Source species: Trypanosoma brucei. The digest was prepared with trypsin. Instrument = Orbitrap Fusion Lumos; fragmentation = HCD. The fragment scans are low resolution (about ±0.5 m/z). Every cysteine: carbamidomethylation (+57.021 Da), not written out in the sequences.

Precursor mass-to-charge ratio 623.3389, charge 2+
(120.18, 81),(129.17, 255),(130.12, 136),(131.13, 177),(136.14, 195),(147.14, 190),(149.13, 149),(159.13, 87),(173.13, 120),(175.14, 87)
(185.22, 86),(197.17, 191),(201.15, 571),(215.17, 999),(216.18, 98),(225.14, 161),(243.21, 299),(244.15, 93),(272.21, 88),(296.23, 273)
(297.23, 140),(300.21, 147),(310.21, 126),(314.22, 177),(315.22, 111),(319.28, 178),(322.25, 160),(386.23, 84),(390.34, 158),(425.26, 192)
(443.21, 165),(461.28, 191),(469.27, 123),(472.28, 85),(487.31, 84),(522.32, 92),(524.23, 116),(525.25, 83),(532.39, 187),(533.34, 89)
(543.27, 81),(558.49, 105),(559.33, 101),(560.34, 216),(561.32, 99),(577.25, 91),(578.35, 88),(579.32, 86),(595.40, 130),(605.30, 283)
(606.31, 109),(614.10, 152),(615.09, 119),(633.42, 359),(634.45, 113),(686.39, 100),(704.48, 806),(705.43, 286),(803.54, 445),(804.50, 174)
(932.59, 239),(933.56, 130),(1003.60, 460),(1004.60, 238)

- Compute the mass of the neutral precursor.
  First m/z − 1.00728, then × 2: 1244.663 Da.

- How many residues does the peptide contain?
  13 residues long.

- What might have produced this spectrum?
  1) EIAEVATAAATAK (confidence 0.99)

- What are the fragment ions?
  129.17 y1-H2O; 147.14 y1; 201.15 y2-NH3; 215.17 a2; 225.14 b2-H2O; 243.21 b2; 296.23 b3-H2O; 314.22 b3; 319.28 y3; 390.34 y4; 425.26 b4-H2O; 443.21 b4; 461.28 y5; 532.39 y6; 533.34 y6 iso1; 595.40 b6-H2O; 633.42 y7; 634.45 y7 iso1; 704.48 y8; 705.43 y8 iso1; 803.54 y9; 804.50 y9 iso1; 932.59 y10; 933.56 y10 iso1; 1003.60 y11; 1004.60 y11 iso1

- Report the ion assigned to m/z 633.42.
  At m/z 633.42 the ion is y7, which denotes the last 7 residues (TAAATAK), charge 1+.

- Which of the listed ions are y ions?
  y1, y3, y4, y5, y6, y7, y8, y9, y10 and y11.

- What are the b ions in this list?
  b2, b3 and b4.